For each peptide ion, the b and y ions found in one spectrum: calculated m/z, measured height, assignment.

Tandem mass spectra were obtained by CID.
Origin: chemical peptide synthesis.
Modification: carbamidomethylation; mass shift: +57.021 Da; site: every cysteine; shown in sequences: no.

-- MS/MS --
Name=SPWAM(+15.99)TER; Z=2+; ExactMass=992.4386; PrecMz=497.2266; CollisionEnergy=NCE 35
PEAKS
    (175.119 | 5) = y1
    (185.092 | 8) = b2
    (276.626 | 1) = y4(2+)
    (304.162 | 3) = y2
    (312.145 | 1) = y5(2+)
    (371.171 | 22) = b3
    (405.184 | 100) = y6(2+)
    (405.209 | 100) = y3
    (442.208 | 10) = b4
    (453.711 | 46) = y7(2+)
    (552.245 | 30) = y4
    (589.244 | 4) = b5
    (623.282 | 49) = y5
    (690.292 | 2) = b6
    (809.361 | 40) = y6
    (819.334 | 6) = b7
    (906.414 | 1) = y7

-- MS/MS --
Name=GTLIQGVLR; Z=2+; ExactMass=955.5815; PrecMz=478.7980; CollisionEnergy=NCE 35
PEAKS
    (159.076 | 2) = b2
    (175.119 | 12) = y1
    (272.160 | 17) = b3
    (286.679 | 1) = y5(2+)
    (288.203 | 28) = y2
    (343.221 | 4) = y6(2+)
    (385.245 | 49) = b4
    (387.271 | 6) = y3
    (399.763 | 46) = y7(2+)
    (444.293 | 70) = y4
    (513.303 | 29) = b5
    (570.325 | 3) = b6
    (572.352 | 100) = y5
    (669.393 | 18) = b7
    (685.436 | 41) = y6
    (782.477 | 13) = b8
    (798.520 | 10) = y7

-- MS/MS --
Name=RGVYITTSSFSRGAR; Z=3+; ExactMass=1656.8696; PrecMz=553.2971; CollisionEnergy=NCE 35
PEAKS
    (157.103 | 1) = b3(2+)
    (175.119 | 8) = y1
    (214.130 | 1) = b2
    (230.143 | 1) = y4(2+)
    (238.634 | 1) = b4(2+)
    (246.156 | 1) = y2
    (273.659 | 2) = y5(2+)
    (295.176 | 1) = b5(2+)
    (303.178 | 9) = y3
    (313.198 | 3) = b3
    (345.700 | 4) = b6(2+)
    (347.193 | 3) = y6(2+)
    (390.709 | 5) = y7(2+)
    (396.224 | 1) = b7(2+)
    (434.225 | 6) = y8(2+)
    (439.740 | 1) = b8(2+)
    (459.279 | 5) = y4
    (476.262 | 28) = b4
    (483.256 | 1) = b9(2+)
    (484.749 | 6) = y9(2+)
    (535.273 | 11) = y10(2+)
    (546.311 | 2) = y5
    (556.790 | 1) = b10(2+)
    (589.346 | 30) = b5
    (591.815 | 7) = y11(2+)
    (600.306 | 1) = b11(2+)
    (673.347 | 30) = y12(2+)
    (678.357 | 15) = b12(2+)
    (690.393 | 17) = b6
    (693.379 | 3) = y6
    (706.868 | 8) = b13(2+)
    (722.881 | 14) = y13(2+)
    (742.386 | 53) = b14(2+)
    (751.392 | 100) = y14(2+)
    (780.411 | 2) = y7
    (791.441 | 14) = b7
    (867.443 | 3) = y8
    (878.473 | 4) = b8
    (965.505 | 5) = b9
    (968.491 | 1) = y9
    (1069.538 | 1) = y10
    (1112.573 | 1) = b10
    (1182.623 | 1) = y11
    (1199.605 | 1) = b11
    (1345.686 | 1) = y12
    (1355.707 | 1) = b12

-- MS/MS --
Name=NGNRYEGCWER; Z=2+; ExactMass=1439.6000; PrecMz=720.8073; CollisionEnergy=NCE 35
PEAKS
    (286.115 | 2) = b3
    (303.143 | 1) = b5(2+)
    (304.162 | 5) = y2
    (354.150 | 1) = y5(2+)
    (396.175 | 1) = b7(2+)
    (442.216 | 16) = b4
    (476.191 | 2) = b8(2+)
    (490.241 | 9) = y3
    (500.203 | 2) = y7(2+)
    (578.254 | 9) = y8(2+)
    (605.279 | 13) = b5
    (635.275 | 13) = y9(2+)
    (650.271 | 10) = y4
    (663.786 | 16) = y10(2+)
    (707.293 | 100) = y5
    (734.322 | 51) = b6
    (791.343 | 9) = b7
    (836.336 | 28) = y6
    (951.374 | 20) = b8
    (999.399 | 47) = y7
    (1137.453 | 17) = b9
    (1155.500 | 1) = y8
    (1266.496 | 53) = b10
    (1269.543 | 1) = y9

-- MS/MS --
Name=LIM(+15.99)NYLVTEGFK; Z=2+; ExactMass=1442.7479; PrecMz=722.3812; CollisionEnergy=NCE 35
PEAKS
    (227.175 | 5) = b2
    (294.181 | 2) = y2
    (351.203 | 11) = y3
    (374.211 | 11) = b3
    (397.226 | 1) = y7(2+)
    (478.758 | 2) = y8(2+)
    (480.245 | 11) = y4
    (488.254 | 5) = b4
    (581.293 | 57) = y5
    (609.297 | 100) = y10(2+)
    (651.317 | 28) = b5
    (665.839 | 20) = y11(2+)
    (680.361 | 45) = y6
    (764.401 | 12) = b6
    (793.445 | 69) = y7
    (863.470 | 17) = b7
    (956.509 | 23) = y8
    (964.517 | 6) = b8
    (1070.552 | 38) = y9
    (1093.560 | 6) = b9
    (1150.581 | 4) = b10
    (1217.587 | 40) = y10
    (1297.650 | 8) = b11
    (1330.671 | 1) = y11

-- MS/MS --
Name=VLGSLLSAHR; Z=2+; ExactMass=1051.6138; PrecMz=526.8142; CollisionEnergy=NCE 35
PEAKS
    (175.119 | 6) = y1
    (213.160 | 15) = b2
    (270.181 | 4) = b3
    (292.169 | 1) = y5(2+)
    (312.178 | 14) = y2
    (348.711 | 3) = y6(2+)
    (357.213 | 7) = b4
    (383.215 | 22) = y3
    (392.227 | 5) = y7(2+)
    (420.738 | 96) = y8(2+)
    (470.247 | 93) = y4
    (470.297 | 93) = b5
    (477.280 | 51) = y9(2+)
    (583.331 | 85) = y5
    (583.381 | 85) = b6
    (670.413 | 2) = b7
    (696.415 | 29) = y6
    (741.451 | 2) = b8
    (783.447 | 10) = y7
    (840.469 | 100) = y8
    (878.509 | 11) = b9
    (953.553 | 3) = y9

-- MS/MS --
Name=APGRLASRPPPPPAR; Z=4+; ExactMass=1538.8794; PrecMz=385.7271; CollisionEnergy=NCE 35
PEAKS
    (123.582 | 1) = y2(2+)
    (169.097 | 3) = b2
    (172.108 | 1) = y3(2+)
    (175.119 | 2) = y1
    (220.634 | 2) = y4(2+)
    (226.119 | 1) = b3
    (246.156 | 1) = y2
    (248.156 | 1) = b5(2+)
    (270.496 | 4) = b8(3+)
    (283.674 | 3) = b6(2+)
    (296.512 | 1) = y8(3+)
    (302.847 | 64) = b9(3+)
    (325.523 | 1) = y9(3+)
    (327.190 | 1) = b7(2+)
    (335.198 | 41) = b10(3+)
    (343.209 | 38) = y3
    (349.202 | 1) = y10(3+)
    (366.214 | 2) = y7(2+)
    (367.549 | 7) = b11(3+)
    (382.220 | 1) = b4
    (399.900 | 2) = b12(3+)
    (405.241 | 12) = b8(2+)
    (432.251 | 1) = b13(3+)
    (438.930 | 1) = y12(3+)
    (440.262 | 21) = y4
    (444.264 | 1) = y8(2+)
    (453.767 | 14) = b9(2+)
    (457.937 | 100) = y13(3+)
    (487.780 | 7) = y9(2+)
    (495.304 | 1) = b5
    (502.293 | 5) = b10(2+)
    (523.299 | 2) = y10(2+)
    (537.314 | 1) = y5
    (550.820 | 3) = b11(2+)
    (566.341 | 1) = b6
    (579.841 | 1) = y11(2+)
    (599.346 | 1) = b12(2+)
    (634.367 | 1) = y6
    (647.873 | 1) = b13(2+)
    (657.891 | 1) = y12(2+)
    (683.391 | 1) = b14(2+)
    (731.420 | 1) = y7
    (809.474 | 1) = b8

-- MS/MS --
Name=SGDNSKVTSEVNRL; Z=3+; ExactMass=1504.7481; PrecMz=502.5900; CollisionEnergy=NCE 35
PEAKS
    (145.061 | 2) = b2
    (251.161 | 18) = y4(2+)
    (260.088 | 16) = b3
    (288.203 | 34) = y2
    (295.132 | 2) = b6(2+)
    (344.667 | 9) = b7(2+)
    (359.198 | 22) = y6(2+)
    (374.131 | 16) = b4
    (395.190 | 23) = b8(2+)
    (402.246 | 55) = y3
    (409.722 | 29) = y7(2+)
    (438.707 | 29) = b9(2+)
    (461.163 | 13) = b5
    (501.314 | 1) = y4
    (523.304 | 12) = y9(2+)
    (552.762 | 10) = b11(2+)
    (566.820 | 35) = y10(2+)
    (589.258 | 12) = b6
    (623.841 | 100) = y11(2+)
    (630.357 | 41) = y5
    (681.355 | 64) = y12(2+)
    (687.834 | 84) = b13(2+)
    (688.326 | 99) = b7
    (709.865 | 24) = y13(2+)
    (717.389 | 25) = y6
    (789.374 | 11) = b8
    (818.437 | 10) = y7
    (876.406 | 7) = b9
    (1005.448 | 5) = b10
    (1045.600 | 1) = y9
    (1104.517 | 1) = b11